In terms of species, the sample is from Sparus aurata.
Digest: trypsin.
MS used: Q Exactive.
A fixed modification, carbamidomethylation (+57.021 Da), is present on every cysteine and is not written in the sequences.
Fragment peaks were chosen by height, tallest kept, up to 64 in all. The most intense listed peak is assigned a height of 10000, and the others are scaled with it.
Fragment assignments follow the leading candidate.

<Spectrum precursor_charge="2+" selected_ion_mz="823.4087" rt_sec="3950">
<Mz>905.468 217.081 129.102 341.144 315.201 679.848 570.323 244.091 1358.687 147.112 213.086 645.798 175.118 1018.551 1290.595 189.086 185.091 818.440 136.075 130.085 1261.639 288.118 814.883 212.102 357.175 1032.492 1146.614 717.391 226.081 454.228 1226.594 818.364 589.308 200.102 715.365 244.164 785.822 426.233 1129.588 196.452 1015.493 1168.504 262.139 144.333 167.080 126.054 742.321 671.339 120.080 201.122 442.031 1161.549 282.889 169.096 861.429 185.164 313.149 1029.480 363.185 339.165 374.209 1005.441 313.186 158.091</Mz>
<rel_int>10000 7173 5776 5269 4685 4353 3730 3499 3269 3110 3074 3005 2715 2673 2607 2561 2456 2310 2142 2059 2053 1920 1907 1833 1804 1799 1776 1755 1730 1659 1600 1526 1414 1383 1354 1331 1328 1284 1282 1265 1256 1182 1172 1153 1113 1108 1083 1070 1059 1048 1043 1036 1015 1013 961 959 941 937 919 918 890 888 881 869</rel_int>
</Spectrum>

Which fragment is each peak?
147.112,y1 +K
315.201,y3 +PA
570.323,y6 +GPT
717.391,y7 +F
818.440,y8 +T
905.468,y9 +S
1018.551,y10 +I
1146.614,y11 +Q
1261.639,y12 +D
1358.687,y13 +P
679.848,y13^2
715.365,y14^2 +A
217.081,b2 +SE
288.118,b3 +A
129.102,y1-H2O
130.085,y1-NH3
201.122,y2-NH3
1129.588,y11-NH3
671.339,y13-NH3^2
189.086,a2
814.883,p-NH3^2
169.096,internal AP
185.091,internal PD-CO
213.086,internal PD
244.091,internal DQ
341.144,internal PDQ
357.175,internal DQI
454.228,internal PDQI
120.080,immonium F

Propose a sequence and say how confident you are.
SEAPDQISTFGPTPAK
Confidence in the match: very high